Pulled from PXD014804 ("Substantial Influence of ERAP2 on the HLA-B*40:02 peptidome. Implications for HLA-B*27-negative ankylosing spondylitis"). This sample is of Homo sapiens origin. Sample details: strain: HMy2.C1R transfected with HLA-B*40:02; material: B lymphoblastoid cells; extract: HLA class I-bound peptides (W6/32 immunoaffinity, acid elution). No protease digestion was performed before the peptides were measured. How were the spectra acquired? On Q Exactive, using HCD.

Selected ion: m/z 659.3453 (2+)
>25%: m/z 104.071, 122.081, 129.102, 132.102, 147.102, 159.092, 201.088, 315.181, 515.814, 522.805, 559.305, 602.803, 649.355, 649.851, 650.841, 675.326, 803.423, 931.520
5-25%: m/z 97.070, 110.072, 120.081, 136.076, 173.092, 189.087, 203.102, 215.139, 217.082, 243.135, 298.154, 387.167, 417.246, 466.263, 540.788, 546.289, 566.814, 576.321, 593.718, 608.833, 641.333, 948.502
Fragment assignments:
- y1 +L, 132.102
- y3 +ER, 417.246
- y4 +E, 546.289
- y5 +E, 675.326
- y6 +K, 803.423
- y7 +K, 931.520
- y7++, 466.263
- y8++ +W, 559.305
- b2 +AE, 201.088
- b3 +W, 387.167
- a2, 173.092
- immonium W, 159.092
Proposed peptides:
- AEWKKEEERL, probability 99%
Molecular formula: C58H92N16O19
Theoretical neutral mass: 1316.6725 Da
Share of listed intensity explained: 36%
Backbone bonds with an ion: 7 of 9
Protein match: DDRGK domain-containing protein 1 (DDRGK1, Q96HY6)
Residues: 154-163
Protein's organism: Homo sapiens